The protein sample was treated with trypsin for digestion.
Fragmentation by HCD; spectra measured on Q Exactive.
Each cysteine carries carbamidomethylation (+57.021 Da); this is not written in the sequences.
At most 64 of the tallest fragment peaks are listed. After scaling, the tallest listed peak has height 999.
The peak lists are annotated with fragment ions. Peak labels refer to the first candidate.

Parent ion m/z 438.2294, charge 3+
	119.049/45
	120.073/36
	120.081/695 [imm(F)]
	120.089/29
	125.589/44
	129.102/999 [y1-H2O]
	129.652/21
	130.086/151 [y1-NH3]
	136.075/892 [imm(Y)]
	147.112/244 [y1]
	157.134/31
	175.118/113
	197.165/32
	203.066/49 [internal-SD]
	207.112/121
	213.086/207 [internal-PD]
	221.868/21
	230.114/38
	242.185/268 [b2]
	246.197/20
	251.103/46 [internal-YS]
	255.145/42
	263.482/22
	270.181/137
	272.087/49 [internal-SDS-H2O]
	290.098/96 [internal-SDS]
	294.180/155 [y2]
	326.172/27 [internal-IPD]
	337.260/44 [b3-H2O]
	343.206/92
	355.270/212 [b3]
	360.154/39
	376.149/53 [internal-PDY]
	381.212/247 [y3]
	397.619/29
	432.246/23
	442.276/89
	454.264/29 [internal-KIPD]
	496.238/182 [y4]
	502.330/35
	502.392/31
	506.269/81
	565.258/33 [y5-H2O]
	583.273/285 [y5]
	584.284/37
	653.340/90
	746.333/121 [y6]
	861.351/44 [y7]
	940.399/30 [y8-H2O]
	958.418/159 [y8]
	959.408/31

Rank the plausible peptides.
IKIPDYSDSFK
Estimated confidence: confident

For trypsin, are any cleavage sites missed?
1 missed, following K2.